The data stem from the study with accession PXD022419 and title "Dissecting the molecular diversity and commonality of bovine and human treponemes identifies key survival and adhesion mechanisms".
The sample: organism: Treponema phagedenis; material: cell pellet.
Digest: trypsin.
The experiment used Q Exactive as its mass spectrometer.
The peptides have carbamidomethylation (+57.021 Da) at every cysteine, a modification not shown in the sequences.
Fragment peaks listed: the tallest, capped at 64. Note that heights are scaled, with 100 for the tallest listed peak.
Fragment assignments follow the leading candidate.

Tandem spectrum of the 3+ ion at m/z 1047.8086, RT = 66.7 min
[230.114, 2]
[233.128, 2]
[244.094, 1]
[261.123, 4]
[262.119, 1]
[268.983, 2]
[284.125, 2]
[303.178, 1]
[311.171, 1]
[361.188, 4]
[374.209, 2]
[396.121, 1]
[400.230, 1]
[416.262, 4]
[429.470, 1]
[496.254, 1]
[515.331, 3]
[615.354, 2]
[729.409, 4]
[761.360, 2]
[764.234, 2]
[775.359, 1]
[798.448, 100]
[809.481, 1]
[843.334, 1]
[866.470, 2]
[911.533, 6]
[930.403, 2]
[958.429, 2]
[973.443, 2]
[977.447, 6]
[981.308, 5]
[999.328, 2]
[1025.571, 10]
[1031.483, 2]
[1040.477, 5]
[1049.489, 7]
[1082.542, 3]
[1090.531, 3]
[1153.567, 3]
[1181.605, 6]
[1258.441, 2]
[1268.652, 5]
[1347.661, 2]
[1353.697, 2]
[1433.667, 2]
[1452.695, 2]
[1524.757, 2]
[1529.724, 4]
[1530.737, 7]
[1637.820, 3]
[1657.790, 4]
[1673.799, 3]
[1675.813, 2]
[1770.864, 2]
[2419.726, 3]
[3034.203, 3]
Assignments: 303.178 y2 +QR, 416.262 y3 +L, 515.331 y4 +V, 798.448 y7 +PGE, 911.533 y8 +I, 1025.571 y9 +N, 1268.652 y11 +NE, 1529.724 y13 +CT, 1657.790 y14 +Q, 1770.864 y15 +I, 764.234 b6, 1258.441 b10, 981.308 b8-NH3, 233.128 int PY-CO, 244.094 int NE, 261.123 int PY, 262.119 int NF, 284.125 int PGE, 374.209 int PYI, 1530.737 y13 M+1
Rank 1: MEDCNNFSPYIIQCTNENIPGEVLQR
Est. probability: 90%
Mods: only the fixed ones
Formula: C132H205N37O46S3
Calculated monoisotopic mass: 3140.4002 Da
Precursor mass error: +1.2 ppm
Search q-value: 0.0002
Observed mass: 3140.404 Da